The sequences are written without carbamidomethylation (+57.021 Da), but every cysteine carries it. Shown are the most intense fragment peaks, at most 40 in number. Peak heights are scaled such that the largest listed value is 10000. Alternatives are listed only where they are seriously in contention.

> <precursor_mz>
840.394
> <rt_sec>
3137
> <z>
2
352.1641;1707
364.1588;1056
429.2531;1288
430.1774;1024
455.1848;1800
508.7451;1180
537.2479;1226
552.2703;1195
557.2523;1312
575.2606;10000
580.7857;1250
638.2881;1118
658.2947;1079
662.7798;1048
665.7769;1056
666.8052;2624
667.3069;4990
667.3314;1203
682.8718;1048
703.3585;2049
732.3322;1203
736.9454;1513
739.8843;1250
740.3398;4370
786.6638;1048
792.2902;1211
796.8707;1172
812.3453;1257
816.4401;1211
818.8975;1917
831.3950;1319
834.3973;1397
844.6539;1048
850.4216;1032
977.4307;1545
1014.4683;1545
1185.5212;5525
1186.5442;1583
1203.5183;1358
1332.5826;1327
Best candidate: SLFFGDYFKPESDK (secure)
PTMs: none
Matched intensity: 58%
Neutral mass: 1678.773 Da
Stretches of unproven order: P10-K14
Identified fragments: 352.1641 is internal-FFG, 552.2703 is b5, 557.2523 is y5-H2O, 575.2606 is y5, 658.2947 is y11-NH3++, 666.8052 is y11++, 667.3069 is b6, 703.3585 is y6, 740.3398 is y12++, 796.8707 is y13++, 812.3453 is b7-H2O, 831.3950 is precursor-H2O++, 850.4216 is y7, 977.4307 is b8, 1185.5212 is y10, 1332.5826 is y11

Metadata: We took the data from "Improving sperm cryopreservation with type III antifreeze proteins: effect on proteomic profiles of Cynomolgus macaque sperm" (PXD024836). Sample details: organism: Macaca fascicularis; material: sperm. Protease used: trypsin. Data acquired on timsTOF Pro.